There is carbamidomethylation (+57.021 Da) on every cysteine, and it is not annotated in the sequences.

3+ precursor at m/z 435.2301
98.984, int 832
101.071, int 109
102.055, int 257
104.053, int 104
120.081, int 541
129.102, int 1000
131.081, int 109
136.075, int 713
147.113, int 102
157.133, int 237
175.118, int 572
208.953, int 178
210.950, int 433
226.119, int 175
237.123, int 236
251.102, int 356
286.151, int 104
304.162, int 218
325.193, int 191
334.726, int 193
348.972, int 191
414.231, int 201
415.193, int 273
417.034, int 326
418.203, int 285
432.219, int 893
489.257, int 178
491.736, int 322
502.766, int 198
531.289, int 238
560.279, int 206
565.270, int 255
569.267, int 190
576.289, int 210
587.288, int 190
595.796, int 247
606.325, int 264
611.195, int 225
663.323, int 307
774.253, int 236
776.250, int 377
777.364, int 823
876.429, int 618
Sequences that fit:
1. LADKVNSSWQR | 0.99
Elemental formula: C56H90N18O18 | Matched intensity: 30% | Backbone bonds with an ion: 9 of 10 | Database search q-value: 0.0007 | Order not shown by the fragments: W9-Q10
Identified fragments: y6 = 777.36, y7 = 876.43, y1 = 175.12, y5 = 663.32, y10++ = 595.80, a2 = 157.13, y4 = 576.29, y9++ = 560.28, int. ADKV = 414.23, y8++ = 502.77, y10-NH3++ = 587.29, y3 = 489.26, Q immonium = 101.07, y2-NH3 = 286.15

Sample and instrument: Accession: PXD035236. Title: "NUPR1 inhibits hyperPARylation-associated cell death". The sample material stems from Homo sapiens. Recorded for this sample: strain: MiaPaCa-2; material: cell lysate immunoprecipitate; treatment: glucose starvation; time: 24 h; extract: anti-GFP immunoprecipitation (GFP-Trap). Protease used: trypsin. Instrument: Q Exactive Plus; fragmentation: HCD.